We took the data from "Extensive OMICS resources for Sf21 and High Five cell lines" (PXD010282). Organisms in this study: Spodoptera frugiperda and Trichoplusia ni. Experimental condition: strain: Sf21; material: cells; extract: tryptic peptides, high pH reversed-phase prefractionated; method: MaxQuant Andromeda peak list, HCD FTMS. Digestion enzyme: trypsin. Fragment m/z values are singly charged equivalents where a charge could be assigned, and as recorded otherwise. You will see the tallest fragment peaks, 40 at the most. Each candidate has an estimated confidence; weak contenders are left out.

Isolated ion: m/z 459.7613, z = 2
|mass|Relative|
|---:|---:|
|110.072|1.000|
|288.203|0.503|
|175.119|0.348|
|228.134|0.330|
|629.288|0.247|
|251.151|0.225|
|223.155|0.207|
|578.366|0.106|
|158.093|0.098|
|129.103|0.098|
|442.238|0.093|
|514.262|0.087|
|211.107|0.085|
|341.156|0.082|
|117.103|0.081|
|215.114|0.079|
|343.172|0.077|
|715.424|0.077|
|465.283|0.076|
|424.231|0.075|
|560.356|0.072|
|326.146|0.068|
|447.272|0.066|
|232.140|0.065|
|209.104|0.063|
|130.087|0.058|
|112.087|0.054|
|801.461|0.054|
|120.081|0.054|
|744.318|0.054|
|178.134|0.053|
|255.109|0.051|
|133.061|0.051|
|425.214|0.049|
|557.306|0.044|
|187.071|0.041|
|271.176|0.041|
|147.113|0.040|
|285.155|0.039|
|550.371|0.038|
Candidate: HLITLHAN
Confidence: almost certain, 98%
Modifications: none
Precursor error: -0.3 ppm
Explained intensity: 41%
Bonds covered: 5 of 7
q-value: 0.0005
Observed mass: 917.508 Da
Stretches of unproven order: H1-L2, I3-T4
Peak assignments: immonium H = 110.07, y1 = 133.06, y2-NH3 = 187.07, a2 = 223.16, b2 = 251.15, y3 = 341.16, b4-H2O = 447.27, b4 = 465.28, a5 = 550.37, b5-H2O = 560.36, b5 = 578.37, b6 = 715.42